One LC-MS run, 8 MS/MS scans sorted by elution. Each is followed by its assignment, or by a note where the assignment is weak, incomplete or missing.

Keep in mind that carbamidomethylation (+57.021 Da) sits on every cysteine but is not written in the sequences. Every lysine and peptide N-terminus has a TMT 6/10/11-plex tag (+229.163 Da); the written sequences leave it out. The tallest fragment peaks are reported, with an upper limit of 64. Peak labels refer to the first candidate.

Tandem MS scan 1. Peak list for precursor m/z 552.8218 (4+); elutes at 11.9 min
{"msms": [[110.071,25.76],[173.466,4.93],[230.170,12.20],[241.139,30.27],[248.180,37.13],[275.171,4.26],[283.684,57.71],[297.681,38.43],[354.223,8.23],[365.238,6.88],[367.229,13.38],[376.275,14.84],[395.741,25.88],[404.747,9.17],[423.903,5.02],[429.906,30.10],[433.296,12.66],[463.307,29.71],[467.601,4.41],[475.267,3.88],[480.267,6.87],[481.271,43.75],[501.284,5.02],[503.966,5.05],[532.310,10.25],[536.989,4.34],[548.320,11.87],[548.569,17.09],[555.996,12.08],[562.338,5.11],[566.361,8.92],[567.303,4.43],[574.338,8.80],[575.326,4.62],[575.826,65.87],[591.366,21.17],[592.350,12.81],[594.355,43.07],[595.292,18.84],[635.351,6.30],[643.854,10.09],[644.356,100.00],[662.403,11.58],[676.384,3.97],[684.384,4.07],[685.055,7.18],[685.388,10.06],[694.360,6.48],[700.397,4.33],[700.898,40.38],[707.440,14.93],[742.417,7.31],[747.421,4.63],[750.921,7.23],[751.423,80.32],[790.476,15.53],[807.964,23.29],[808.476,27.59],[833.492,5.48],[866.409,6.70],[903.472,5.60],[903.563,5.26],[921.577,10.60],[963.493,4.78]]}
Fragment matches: none
Suggested sequence: no peptide assigned

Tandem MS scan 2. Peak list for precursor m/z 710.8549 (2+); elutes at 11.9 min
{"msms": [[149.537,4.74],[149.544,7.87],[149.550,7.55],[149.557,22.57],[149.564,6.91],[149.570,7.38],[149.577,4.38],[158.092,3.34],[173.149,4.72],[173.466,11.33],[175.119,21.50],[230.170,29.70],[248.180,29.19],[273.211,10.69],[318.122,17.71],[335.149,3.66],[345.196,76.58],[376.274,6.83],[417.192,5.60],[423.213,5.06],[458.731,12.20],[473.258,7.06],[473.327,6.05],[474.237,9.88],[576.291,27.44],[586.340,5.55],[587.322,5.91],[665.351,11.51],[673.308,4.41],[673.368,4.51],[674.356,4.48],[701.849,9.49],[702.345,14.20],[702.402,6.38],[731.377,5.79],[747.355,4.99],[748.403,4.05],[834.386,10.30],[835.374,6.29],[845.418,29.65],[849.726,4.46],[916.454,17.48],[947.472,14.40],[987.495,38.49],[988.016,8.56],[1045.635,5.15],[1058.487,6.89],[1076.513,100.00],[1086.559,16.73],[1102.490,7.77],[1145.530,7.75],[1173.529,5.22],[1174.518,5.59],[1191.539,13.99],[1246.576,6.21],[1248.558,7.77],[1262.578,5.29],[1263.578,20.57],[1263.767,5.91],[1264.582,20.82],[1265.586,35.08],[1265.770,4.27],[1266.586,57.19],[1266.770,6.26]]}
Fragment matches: none
Suggested sequence: no confident match

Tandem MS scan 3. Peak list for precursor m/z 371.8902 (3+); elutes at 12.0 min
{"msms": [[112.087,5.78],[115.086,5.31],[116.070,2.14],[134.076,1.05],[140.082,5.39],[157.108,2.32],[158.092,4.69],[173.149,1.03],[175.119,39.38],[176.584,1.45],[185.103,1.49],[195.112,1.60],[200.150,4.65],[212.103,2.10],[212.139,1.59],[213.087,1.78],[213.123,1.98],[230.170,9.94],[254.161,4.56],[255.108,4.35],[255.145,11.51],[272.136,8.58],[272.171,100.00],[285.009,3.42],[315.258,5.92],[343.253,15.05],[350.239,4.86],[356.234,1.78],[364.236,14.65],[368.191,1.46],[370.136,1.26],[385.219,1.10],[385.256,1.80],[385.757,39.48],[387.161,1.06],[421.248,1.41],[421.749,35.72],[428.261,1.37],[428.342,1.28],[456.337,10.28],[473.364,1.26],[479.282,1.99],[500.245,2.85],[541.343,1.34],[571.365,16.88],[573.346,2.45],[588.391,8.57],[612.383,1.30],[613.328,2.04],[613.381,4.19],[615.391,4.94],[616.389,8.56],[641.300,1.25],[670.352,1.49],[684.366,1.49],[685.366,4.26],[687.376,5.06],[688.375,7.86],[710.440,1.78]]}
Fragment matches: Imm-R-NH3 at 112.087, y1-H2O at 157.108, y1-NH3 at 158.092, y1 at 175.119, internal DP at 213.087, intact tag at 230.170, y2-H2O at 254.161, y2-NH3 at 255.145, internal DR at 272.136, y2 at 272.171, a1 at 315.258, b1 at 343.253, b4++ at 364.236, internal LDR at 385.219, internal DRD at 387.161, b5++ at 421.749, a2 at 428.342, b2 at 456.337, internal LDRD at 500.245, b3 at 571.365, y5-NH3 at 641.300, b4-NH3 at 710.440
Suggested sequence: LLDRDPR (85%)
Monoisotopic mass: 1112.6505 Da; Bond coverage: 6 of 6; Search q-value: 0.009

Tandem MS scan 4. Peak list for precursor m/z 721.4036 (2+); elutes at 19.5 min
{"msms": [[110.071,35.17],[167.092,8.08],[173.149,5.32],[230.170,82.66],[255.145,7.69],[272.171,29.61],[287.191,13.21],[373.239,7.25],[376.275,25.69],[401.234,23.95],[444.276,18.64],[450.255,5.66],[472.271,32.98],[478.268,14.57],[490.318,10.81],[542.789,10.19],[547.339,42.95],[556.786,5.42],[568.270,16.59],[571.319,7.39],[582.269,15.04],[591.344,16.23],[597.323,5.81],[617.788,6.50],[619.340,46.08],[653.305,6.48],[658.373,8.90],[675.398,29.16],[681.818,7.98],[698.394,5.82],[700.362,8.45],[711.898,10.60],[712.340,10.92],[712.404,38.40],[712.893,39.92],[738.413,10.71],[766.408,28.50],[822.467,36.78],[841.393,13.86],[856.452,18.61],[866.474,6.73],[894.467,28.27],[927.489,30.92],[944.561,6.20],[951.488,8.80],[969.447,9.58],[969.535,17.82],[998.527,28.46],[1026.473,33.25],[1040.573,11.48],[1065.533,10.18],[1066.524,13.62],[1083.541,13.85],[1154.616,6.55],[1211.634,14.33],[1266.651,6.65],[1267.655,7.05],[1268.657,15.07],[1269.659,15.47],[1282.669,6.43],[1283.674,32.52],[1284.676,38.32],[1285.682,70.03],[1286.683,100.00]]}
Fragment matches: intact tag at 230.170, b1 at 287.191, a2 at 373.239, y1 at 376.275, b2 at 401.234, a3 at 444.276, b3 at 472.271, y2 at 490.318, y3 at 547.339, a4 at 591.344, b4 at 619.340, y4-NH3 at 658.373, y4 at 675.398, precursor-H2O++ at 711.898, precursor-H2O++ M+1 at 712.404, a5 at 738.413, b5 at 766.408, y5 at 822.467, a6 at 866.474, b6 at 894.467, b7 at 951.488, y6 at 969.535, y7 at 1040.573, b8 at 1065.533, y8 at 1154.616
Suggested sequence: GNAFFQGNK via the M+1 peak (90%)
Monoisotopic mass: 1439.7927 Da; Bond coverage: 8 of 8

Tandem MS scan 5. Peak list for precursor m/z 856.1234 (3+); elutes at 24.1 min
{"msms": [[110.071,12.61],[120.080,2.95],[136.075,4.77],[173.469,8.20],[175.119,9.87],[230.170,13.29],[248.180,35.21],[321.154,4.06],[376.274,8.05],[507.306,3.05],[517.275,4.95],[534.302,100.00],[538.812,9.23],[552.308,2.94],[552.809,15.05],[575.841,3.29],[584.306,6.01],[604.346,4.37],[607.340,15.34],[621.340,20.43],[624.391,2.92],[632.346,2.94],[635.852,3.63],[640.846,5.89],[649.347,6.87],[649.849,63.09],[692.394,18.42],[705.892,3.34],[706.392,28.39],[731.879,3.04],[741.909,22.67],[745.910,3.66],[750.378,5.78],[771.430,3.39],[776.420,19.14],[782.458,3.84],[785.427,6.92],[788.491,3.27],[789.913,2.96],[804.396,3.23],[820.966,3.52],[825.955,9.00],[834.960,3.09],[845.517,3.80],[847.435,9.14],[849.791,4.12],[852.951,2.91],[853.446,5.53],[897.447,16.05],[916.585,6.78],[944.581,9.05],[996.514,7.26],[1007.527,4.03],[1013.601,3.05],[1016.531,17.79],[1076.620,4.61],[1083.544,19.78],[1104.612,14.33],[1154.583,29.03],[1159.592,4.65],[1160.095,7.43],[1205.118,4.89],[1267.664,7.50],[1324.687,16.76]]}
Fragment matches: none
Suggested sequence: no confident match

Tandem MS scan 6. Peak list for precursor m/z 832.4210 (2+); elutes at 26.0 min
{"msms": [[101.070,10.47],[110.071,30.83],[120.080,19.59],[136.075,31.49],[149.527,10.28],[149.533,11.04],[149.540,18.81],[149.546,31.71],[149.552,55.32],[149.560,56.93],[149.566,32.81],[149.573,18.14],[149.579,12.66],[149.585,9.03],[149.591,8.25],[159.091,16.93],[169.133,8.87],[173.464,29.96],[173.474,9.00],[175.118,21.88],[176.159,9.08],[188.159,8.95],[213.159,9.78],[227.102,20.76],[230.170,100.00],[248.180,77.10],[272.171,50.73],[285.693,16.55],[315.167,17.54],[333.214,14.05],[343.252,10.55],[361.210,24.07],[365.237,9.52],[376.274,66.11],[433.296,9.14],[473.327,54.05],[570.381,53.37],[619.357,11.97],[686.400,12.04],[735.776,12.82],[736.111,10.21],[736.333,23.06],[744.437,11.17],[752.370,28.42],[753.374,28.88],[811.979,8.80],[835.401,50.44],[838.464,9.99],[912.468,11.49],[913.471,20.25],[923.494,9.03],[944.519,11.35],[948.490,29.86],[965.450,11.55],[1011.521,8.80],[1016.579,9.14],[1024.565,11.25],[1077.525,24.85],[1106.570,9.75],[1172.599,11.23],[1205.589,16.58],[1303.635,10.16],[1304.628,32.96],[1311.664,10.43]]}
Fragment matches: Imm-Y at 136.075, y1 at 175.118, intact tag at 230.170, y2 at 272.171, a1 at 333.214, b1 at 361.210, y6 at 752.370, b6 at 912.468, y9 at 1077.525, y11 at 1303.635
Suggested sequence: MPEIPDYPYGPR (70%)

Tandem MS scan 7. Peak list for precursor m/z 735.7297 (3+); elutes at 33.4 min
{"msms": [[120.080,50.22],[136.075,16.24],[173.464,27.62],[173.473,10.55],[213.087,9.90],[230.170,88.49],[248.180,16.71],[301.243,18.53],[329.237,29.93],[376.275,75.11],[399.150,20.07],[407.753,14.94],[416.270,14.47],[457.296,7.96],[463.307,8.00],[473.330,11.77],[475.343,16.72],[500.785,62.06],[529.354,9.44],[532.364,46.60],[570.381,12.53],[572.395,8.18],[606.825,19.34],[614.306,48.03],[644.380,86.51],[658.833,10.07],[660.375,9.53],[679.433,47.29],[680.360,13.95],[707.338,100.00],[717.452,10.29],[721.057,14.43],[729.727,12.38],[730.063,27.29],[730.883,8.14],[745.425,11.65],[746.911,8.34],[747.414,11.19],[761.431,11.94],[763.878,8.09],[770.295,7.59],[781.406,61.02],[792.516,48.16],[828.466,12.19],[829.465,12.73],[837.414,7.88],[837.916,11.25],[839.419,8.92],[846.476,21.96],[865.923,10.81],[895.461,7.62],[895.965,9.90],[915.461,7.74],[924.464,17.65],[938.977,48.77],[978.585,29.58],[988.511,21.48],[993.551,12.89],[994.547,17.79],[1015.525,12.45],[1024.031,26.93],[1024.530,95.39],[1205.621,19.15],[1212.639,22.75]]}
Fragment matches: none
Suggested sequence: no confident match

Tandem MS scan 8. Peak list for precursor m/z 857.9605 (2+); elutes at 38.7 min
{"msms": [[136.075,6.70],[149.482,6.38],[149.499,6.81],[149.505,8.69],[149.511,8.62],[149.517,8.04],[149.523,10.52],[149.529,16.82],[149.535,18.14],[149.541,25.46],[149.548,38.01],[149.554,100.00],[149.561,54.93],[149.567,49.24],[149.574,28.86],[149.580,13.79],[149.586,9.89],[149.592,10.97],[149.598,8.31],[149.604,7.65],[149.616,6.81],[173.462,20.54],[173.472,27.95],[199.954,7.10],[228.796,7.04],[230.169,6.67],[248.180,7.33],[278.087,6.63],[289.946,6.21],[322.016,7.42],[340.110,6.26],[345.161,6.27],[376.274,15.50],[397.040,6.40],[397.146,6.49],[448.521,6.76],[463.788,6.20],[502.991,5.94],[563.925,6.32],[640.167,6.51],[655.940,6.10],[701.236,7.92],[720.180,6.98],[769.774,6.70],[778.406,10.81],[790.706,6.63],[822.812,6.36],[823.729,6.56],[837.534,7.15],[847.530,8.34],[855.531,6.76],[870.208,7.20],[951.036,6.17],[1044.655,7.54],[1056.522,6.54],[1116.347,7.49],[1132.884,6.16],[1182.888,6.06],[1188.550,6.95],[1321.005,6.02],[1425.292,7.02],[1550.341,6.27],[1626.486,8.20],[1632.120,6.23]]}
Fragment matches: none
Suggested sequence: no peptide assigned

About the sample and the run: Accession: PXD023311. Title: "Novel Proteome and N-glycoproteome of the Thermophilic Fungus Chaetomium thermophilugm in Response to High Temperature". This sample is of Thermochaetoides thermophila origin. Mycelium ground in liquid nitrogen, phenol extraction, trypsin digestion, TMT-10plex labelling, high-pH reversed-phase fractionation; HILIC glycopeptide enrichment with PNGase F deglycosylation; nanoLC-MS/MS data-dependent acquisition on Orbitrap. Experimental condition: strain: CGMCC 3.17990; material: mycelium; medium: CCM medium; time: 3 days growth; temperature: 30, 50 and 55 °C mixed in one TMT set; fraction: 4. The protease used was trypsin. Measured on Q Exactive Plus (HCD).